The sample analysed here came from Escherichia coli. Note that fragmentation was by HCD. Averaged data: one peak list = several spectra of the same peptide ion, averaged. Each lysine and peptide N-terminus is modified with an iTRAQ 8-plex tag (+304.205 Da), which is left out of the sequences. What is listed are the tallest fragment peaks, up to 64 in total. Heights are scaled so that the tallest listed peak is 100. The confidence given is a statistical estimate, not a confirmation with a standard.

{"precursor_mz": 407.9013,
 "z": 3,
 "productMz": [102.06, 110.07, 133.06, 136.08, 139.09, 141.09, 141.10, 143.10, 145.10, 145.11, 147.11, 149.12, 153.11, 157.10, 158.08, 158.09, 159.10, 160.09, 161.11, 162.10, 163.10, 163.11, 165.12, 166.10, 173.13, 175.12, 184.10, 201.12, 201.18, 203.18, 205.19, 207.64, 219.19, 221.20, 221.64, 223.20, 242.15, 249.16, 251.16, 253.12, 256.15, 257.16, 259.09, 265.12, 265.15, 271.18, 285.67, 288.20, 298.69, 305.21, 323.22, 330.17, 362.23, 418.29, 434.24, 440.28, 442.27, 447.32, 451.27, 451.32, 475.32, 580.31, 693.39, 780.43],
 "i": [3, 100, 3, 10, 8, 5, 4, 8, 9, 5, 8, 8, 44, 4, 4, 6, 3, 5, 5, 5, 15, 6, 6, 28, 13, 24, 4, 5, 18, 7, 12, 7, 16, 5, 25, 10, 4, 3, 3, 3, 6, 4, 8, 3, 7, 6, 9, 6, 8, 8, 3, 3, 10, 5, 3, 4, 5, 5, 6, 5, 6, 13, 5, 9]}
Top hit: HSIEYLR, probability 99%
Mods: only the fixed ones; Formula: C48[13C]7H88N15[15N]O15; Calculated mass: 1220.6820 Da; Matched intensity: 40%; Cleavages seen: 6 of 6; Protein's organism: Escherichia coli
Annotated peaks: 175.12 y1, 288.20 y2, 451.27 y3, 580.31 y4, 693.39 y5, 780.43 y6, 442.27 b1, 221.64 b1^2, 265.15 b2^2, 158.09 y1-17, 271.18 y2-17, 434.24 y3-17, 256.15 b2-18^2, 330.17 internal SIE, 102.06 imm E, 110.07 imm H, 136.08 imm Y, 305.21 cleaved tag